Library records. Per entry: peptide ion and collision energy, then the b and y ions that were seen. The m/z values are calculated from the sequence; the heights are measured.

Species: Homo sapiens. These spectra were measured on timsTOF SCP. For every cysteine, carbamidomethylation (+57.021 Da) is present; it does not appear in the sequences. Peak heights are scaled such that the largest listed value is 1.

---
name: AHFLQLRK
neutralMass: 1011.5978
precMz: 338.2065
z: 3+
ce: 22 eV
x: [356.172,402.758,416.298,469.256,471.288,544.357,657.441,804.509]
relInt: [0.95,0.84,0.77,0.46,0.75,0.47,1.00,0.48]
ann: ["b3+","y6++","y3+","b4+","y7++","y4+","y5+","y6+"]

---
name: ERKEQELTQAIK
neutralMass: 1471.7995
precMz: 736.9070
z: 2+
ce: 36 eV
x: [260.197,331.234,543.289,671.347,913.474]
relInt: [1.00,0.61,0.80,0.88,0.76]
ann: ["y2+","y3+","b4+","b5+","b7+"]

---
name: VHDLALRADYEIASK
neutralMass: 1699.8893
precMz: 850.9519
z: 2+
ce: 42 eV
x: [305.182,352.162,418.266,536.283,710.372,805.468,991.532,1467.759]
relInt: [0.33,1.00,0.87,0.69,0.90,0.37,0.36,0.21]
ann: ["y3+","b3+","y4+","b5+","y6+","b7+","b9+","b13+"]

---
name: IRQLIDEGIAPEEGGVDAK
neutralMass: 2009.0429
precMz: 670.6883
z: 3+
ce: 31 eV
x: [432.245,451.217,463.259,486.735,519.801,546.288,555.319,603.846,624.419,675.331,739.446,804.373,868.489,901.426,925.510,948.987,972.463,1038.594,1085.547,1109.631]
relInt: [0.27,1.00,0.85,0.88,0.37,0.37,0.70,0.63,0.58,0.68,0.33,0.53,0.69,0.49,0.80,0.51,0.36,0.28,0.42,0.34]
ann: ["y4+","y9++","b8++","y10++","b9++","y6+","b10++","b11++","b5+","y7+","b6+","y8+","b7+","y9+","b8+","y18++","y10+","b9+","y11+","b10+"]

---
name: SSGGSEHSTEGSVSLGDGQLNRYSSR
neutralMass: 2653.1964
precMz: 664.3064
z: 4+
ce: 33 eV
x: [505.189,512.246,540.781,598.294,626.805,642.248,645.266,683.347,701.808,726.863,729.280,776.397,816.343,830.328,848.424,959.370,963.469,1006.985,1016.392,1103.424,1202.492,1289.524]
relInt: [0.37,0.23,0.85,0.91,1.00,0.42,0.17,0.49,0.52,0.92,0.21,0.48,0.15,0.20,0.98,0.23,0.44,0.19,0.28,0.25,0.17,0.51]
ann: ["b6+","y4+","y9++","y10++","y11++","b7+","b14++","y12++","b15++","y13++","b8+","y14++","b18++","b9+","y16++","b10+","y18++","y19++","b11+","b12+","b13+","b14+"]